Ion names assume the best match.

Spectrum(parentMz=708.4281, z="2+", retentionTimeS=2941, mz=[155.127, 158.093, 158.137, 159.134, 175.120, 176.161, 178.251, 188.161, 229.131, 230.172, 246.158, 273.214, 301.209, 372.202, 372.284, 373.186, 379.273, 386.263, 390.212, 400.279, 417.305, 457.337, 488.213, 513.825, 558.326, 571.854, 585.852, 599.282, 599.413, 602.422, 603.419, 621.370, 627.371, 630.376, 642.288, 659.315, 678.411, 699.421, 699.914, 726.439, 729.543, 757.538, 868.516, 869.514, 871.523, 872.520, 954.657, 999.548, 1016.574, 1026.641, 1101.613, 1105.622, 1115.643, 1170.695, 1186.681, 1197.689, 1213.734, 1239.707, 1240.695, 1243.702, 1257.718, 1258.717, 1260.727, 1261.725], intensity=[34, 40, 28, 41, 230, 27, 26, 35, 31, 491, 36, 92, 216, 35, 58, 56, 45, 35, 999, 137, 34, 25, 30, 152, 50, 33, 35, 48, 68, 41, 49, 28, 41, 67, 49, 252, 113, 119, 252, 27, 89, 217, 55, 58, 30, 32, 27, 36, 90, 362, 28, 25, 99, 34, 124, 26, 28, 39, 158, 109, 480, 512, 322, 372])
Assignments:
- y4, 390.212
- tag ion, 230.172
- b6, 1026.641
- p-NH3 2+, 699.914
- y7, 659.315
- y1, 175.120
- b3, 757.538
- b1, 301.209
- b6 2+, 513.825
- b2, 400.279
- p-H2O 2+, 699.421
- y9, 1115.643
- a1, 273.214
- y8, 1016.574
- a3, 729.543
- a2, 372.284
- y4-NH3, 373.186
- y9 2+, 558.326
- y7-NH3, 642.288
- internal-K[+229.1629]PGD, 627.371
- y1-NH3, 158.093
- y2, 246.158
- y8-NH3, 999.548
- b8 2+, 585.852
- y4-H2O, 372.202
- b8, 1170.695
- y2-NH3, 229.131
- y5-NH3, 488.213
- b9 2+, 621.370
- internal-VK[+229.1629], 457.337
Putative peptide: [+229.1629]-AVK[+229.1629]PGDGSAR
Match confidence: 99%
Other candidates: -
Mods: a TMT 6/10/11-plex tag on the N-terminus and a TMT 6/10/11-plex tag on K3 | Chemical formula: C55[13C]8H108N16[15N]2O18 | Monoisotopic mass: 1414.8298 Da | Mass error: +8.4 ppm | Share of listed intensity explained: 58% | Bonds covered: 6 of 9 | Protein match: Aconitate hydratase domain protein (Dhaf_1133, B8FZW9) | Protein positions: 665-674 | Termini: one end was not made by the enzyme | Residues the ladder does not order: P4-D6, G7-S8

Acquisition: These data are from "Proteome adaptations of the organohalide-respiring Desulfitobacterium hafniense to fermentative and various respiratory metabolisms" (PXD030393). organism=Desulfitobacterium hafniense DCB-2. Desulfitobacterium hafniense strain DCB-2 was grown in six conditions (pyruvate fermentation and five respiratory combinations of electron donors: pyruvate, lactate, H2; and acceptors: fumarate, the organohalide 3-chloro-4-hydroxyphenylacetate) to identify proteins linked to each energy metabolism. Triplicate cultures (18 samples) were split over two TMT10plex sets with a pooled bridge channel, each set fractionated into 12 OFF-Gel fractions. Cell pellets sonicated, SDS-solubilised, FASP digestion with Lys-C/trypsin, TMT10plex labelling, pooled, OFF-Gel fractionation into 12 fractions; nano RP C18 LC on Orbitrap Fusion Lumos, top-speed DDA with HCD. Sample details: strain: DCB-2; material: cells; extract: OFF-Gel peptide fraction; fraction: 12. Digest: trypsin. MS/MS on Orbitrap Fusion Lumos, fragmentation by HCD.